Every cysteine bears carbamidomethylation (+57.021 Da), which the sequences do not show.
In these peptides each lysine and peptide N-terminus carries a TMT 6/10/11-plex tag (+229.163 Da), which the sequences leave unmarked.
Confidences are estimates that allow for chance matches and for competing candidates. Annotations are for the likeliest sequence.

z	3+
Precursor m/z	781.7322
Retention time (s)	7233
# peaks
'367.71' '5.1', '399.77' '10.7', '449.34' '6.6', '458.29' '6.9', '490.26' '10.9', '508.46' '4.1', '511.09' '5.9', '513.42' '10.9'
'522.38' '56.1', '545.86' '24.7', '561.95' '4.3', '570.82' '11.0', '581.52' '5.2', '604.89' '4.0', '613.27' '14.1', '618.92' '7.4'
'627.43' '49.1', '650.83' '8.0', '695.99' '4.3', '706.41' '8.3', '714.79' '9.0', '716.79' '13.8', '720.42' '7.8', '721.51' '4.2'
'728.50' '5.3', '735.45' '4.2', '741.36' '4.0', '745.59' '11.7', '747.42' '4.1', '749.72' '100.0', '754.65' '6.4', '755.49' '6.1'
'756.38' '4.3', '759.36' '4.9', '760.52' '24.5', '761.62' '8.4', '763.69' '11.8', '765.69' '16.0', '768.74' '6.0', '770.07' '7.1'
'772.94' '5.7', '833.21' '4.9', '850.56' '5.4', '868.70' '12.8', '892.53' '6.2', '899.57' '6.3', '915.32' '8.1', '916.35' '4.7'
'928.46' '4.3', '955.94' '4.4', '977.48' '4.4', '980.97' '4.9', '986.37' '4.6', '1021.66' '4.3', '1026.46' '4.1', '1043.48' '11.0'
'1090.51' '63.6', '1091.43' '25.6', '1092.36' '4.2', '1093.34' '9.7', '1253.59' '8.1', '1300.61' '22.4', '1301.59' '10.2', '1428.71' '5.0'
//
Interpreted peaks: y6 at 720.42; y9 at 1090.51; y9++ at 545.86; y11 at 1300.61; y11++ at 650.83; y12 at 1428.71; y12++ at 714.79; b3 at 511.09; b7 at 915.32; b7++ at 458.29; b8 at 1043.48; b8++ at 522.38; b9++ at 570.82; b10 at 1253.59; b10++ at 627.43; b14++ at 868.70; b8-NH3 at 1026.46; y6 iso1 at 721.51; b7 iso1 at 916.35; y9 iso1 at 1091.43; y11 iso1 at 1301.59
Top hit: GSHM(+15.99)GTVQPIPCLLSM(+15.99)PTR (confidence 99%)
Modified residues: oxidation on M4 and oxidation on M16; Elemental formula: C96[13C]4H168N27[15N]O30S3; Theoretical neutral mass: 2342.1748 Da; Error: -0.0 ppm; Intensity explained: 47%; Bonds covered: 7 of 18; Source protein: Constitutive coactivator of PPAR-gamma-like protein 1 (FAM120A, Q6A0A9); Precursor neutral mass: 2342.175 Da; Residues whose order the peaks leave open: G1-H3, M4-V7, P11-L13, S15-R19

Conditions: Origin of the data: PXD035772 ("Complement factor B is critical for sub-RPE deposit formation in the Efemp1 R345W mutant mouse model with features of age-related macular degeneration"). The sample analysed here came from Mus musculus. The protease used was trypsin. Precursors were fragmented using CID; instrument: Orbitrap Fusion Lumos. Fragment tolerance: 0.5 m/z.